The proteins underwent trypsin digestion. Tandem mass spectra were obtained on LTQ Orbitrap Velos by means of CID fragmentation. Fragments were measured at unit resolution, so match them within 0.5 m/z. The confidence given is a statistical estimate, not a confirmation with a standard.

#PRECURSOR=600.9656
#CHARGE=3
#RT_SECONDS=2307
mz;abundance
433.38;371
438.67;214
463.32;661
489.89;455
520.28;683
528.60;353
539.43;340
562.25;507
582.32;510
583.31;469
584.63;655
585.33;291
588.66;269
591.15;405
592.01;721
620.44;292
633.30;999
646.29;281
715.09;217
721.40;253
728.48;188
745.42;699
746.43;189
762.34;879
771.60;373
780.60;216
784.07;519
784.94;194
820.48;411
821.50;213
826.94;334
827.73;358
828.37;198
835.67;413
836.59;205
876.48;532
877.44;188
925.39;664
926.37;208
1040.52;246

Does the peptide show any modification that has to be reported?
Negative.

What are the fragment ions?
- y6, 633.30
- y7, 762.34
- b7, 745.42
- b9 2+, 520.28
- y8, 925.39
- y8 2+, 463.32
- b10 2+, 584.63
- b8, 876.48
- y5, 562.25
- b15 2+, 827.73
- y9 2+, 528.60
- b11 2+, 620.44
- b6, 646.29
- y14 2+, 780.60
- b8 2+, 438.67
- y8 isotope, 926.37
- b7 isotope, 746.43
- b8 isotope, 877.44

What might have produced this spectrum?
  KLPSGYVMYEANDVSK - 0.99

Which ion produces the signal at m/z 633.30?
m/z 633.30 is y6: the last 6 residues (ANDVSK), charge 1+.

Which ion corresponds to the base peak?
The peak at m/z 633.30 is the ion y6, which here means the last 6 residues (ANDVSK), charge 1+.